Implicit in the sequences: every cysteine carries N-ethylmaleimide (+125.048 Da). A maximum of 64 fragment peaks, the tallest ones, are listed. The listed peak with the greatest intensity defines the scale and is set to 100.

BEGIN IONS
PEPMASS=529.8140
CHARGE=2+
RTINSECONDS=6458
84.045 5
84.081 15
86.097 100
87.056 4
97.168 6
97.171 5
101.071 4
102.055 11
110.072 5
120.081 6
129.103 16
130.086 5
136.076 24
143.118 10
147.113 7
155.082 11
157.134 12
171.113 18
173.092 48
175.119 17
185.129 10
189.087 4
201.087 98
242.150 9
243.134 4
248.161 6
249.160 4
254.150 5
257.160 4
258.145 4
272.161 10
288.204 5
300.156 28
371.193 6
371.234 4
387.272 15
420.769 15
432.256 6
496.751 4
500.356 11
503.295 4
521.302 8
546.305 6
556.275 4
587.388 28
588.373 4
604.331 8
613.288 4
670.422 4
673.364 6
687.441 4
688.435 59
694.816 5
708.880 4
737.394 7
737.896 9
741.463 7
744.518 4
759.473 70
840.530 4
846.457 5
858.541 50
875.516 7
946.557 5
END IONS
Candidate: AEVATSIVLR
Estimated probability: 0.99
Alternative assignments: none close
Modifications: none
Error: +0.3 ppm
Explained intensity: 71%
Bonds covered: 8 of 9
Neutral mass: 1057.613 Da
Residues whose order the peaks leave open: A1-E2
Ions assigned:
84.045 E-H2O immonium
86.097 L/I immonium
102.055 E immonium
143.118 internal VA-CO
171.113 internal VA
173.092 a2+
175.119 y1+
189.087 internal TS
201.087 b2+
272.161 a3+
288.204 y2+
300.156 b3+
371.193 b4+
371.234 y7-H2O++
387.272 y3+
420.769 y8-H2O++
500.356 y4+
521.302 precursor-NH3++
587.388 y5+
670.422 y6-H2O+
688.435 y6+
741.463 y7-H2O+
759.473 y7+
840.530 y8-H2O+
858.541 y8+
Likely co-fragmented peptide: LASTVISQLK/2 at m/z 530.32, with y1+ 147.113, b2+ 185.129, y5+ 588.373, y6+ 687.441, y8+ 875.516, y9+ 946.557

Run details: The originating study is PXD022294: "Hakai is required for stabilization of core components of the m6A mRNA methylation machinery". Taxon: Drosophila melanogaster. Experimental condition: strain: S2R+; material: cells; genotype: control knockdown (lacZ dsRNA). The protein sample was treated with trypsin for digestion. Instrument and fragmentation method: Q Exactive Plus, HCD.